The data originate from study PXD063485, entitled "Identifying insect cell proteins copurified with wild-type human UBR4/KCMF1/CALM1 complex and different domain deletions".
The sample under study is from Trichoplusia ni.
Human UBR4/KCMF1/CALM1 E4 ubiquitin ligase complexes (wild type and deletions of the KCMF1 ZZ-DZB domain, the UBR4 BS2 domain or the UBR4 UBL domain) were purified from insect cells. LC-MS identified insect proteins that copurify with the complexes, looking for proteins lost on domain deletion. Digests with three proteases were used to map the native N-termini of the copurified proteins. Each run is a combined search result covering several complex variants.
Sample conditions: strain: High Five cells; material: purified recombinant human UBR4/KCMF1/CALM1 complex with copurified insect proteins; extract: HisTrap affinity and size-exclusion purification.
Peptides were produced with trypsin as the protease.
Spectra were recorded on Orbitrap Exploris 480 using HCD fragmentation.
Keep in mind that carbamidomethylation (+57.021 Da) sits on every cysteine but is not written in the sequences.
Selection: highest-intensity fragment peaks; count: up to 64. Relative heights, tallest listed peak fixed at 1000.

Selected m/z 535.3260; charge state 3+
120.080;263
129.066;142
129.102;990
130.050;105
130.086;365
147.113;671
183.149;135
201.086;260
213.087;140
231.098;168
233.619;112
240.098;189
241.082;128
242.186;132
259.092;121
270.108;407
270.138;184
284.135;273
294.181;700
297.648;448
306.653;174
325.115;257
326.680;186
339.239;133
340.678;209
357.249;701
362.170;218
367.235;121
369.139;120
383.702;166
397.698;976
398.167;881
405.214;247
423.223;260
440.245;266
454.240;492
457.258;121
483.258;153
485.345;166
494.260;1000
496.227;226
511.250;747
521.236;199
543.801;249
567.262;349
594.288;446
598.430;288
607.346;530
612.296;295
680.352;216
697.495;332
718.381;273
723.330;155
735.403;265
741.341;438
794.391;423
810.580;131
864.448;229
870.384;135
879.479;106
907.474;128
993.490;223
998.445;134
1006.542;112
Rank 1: DSRHALNLVLKPIK
Est. probability: 0.99
PTMs: none
Chemical formula: C72H126N22O19
Calculated mass: 1602.9570 Da
Error: -0.5 ppm
Matched intensity: 38%
From protein: Uncharacterized protein LOC113494730 (LOC113494730, A0A7E5VL01)
Organism: Trichoplusia ni
Measured neutral mass: 1602.956 Da
Stretches of unproven order: D1-H4, P12-I13
Marked peaks: y1-H2O (129.10), y1-NH3 (130.09), y1 (147.11), y2-H2O (242.19), b5++ (284.14), y3-H2O (339.24), b6++ (340.68), y3 (357.25), b7++ (397.70), b8++ (454.24), y4 (485.35), b4 (496.23), b5 (567.26), y5 (598.43), b6 (680.35), y6 (697.50), b7 (794.39), y7 (810.58), a8 (879.48), b8 (907.47), b9 (1006.54)